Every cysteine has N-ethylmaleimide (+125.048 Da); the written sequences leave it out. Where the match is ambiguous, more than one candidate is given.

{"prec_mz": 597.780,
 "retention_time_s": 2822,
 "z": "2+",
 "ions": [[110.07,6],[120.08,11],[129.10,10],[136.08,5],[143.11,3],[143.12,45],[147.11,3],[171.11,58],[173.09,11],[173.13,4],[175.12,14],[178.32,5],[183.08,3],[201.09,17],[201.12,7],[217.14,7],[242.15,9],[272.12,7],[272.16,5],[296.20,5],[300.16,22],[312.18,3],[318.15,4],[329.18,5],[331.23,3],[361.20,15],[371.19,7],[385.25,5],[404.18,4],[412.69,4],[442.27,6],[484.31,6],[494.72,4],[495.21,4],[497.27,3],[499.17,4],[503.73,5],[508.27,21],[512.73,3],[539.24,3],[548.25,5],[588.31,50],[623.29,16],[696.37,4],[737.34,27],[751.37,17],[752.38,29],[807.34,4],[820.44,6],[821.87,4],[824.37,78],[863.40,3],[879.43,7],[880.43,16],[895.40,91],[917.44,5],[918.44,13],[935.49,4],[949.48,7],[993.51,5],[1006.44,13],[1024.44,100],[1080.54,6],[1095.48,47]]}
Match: VAEASNDFWR [99%]
Modified residues: none; Molecular formula: C53H75N15O17; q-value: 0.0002; Source protein: RRM domain-containing protein (FGENESH: predicted gene_6.281, A0A0K3CEX8); Location: 635-644; Taxon: Rhodotorula toruloides; Neutral mass: 1193.545 Da; Order taken from the database: none
Peak annotations: 175.12 (y(1)) | 361.20 (y(2)) | 508.27 (y(3)) | 623.29 (y(4)) | 737.34 (y(5)) | 824.37 (y(6)) | 412.69 (y(6)^2) | 895.40 (y(7)) | 1024.44 (y(8)) | 512.73 (y(8)^2) | 1095.48 (y(9)) | 548.25 (y(9)^2) | 171.11 (b(2)) | 300.16 (b(3)) | 371.19 (b(4)) | 807.34 (y(6)-NH3) | 404.18 (y(6)-NH3^2) | 1006.44 (y(8)-H2O) | 503.73 (y(8)-H2O^2) | 539.24 (y(9)-H2O^2) | 143.12 (a(2)) | 272.16 (a(3)) | 173.09 (int. AE-CO) | 183.08 (int. AE-H2O) | 201.09 (int. AE) | 272.12 (int. AEA) | 120.08 (imm. F)

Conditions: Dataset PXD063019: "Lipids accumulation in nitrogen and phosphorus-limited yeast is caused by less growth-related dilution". The study's record names Yarrowia lipolytica and Rhodotorula toruloides. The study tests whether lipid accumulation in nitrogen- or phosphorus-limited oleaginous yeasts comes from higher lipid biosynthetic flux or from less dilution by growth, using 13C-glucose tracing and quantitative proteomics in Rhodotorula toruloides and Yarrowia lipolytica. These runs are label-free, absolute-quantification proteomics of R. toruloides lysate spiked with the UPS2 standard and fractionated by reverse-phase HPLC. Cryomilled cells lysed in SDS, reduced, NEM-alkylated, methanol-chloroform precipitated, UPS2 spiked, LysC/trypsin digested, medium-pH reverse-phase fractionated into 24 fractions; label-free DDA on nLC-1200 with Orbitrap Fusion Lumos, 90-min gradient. Protein cleavage by trypsin. Method used for fragmentation: HCD.